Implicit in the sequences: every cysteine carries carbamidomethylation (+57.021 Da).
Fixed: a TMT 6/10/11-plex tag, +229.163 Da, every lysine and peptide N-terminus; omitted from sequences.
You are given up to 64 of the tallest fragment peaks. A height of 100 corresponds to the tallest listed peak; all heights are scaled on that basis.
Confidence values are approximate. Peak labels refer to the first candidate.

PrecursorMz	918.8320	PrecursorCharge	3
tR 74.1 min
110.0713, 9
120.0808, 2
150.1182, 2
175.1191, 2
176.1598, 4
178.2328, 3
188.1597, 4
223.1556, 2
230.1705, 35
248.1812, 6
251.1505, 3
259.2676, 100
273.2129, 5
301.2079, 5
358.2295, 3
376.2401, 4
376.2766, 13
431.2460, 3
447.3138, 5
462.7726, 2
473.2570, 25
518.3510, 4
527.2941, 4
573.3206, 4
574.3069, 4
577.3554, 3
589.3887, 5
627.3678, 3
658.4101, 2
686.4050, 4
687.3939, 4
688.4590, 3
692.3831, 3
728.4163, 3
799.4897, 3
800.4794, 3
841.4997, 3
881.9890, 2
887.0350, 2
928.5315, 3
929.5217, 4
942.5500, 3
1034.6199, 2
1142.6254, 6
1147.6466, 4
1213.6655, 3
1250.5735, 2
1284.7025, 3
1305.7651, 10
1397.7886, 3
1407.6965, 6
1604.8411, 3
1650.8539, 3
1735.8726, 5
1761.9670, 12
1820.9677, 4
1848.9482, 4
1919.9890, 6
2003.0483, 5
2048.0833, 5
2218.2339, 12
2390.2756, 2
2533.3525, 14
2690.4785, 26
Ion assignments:
230.17: whole tag
273.21: a1
301.21: b1
358.23: b2
376.28: y1
447.31: y2
473.26: b3
518.35: y3
574.31: b4
589.39: y4
687.39: b5
688.46: y5
800.48: b6
1407.70: b12
1735.87: b16
1820.97: a17
1848.95: b17
1919.99: b18
2218.23: y21-CH4SO
2390.28: y23-CH4SO
Best hit: AGDTIIEPTSGNTGIGLAM[Oxidation]VAAAK and a sodium ion in place of a proton (+21.982 Da), position not fixed by the fragments
Confidence: highly likely, 90%
Protein match: Cysteine synthase (cysK, A0A063XDB7) | Protein positions: 64-87 | Species: Bacillus subtilis | Neutral mass: 2753.474 Da

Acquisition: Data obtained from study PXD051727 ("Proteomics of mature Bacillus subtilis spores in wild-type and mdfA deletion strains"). Origin (species): Bacillus subtilis PY79. Sample conditions: strain: PY79; material: mature spores; extract: high pH reversed-phase peptide fraction; fraction: 4. The protease used was trypsin. Measurements were performed with Orbitrap Fusion as the instrument.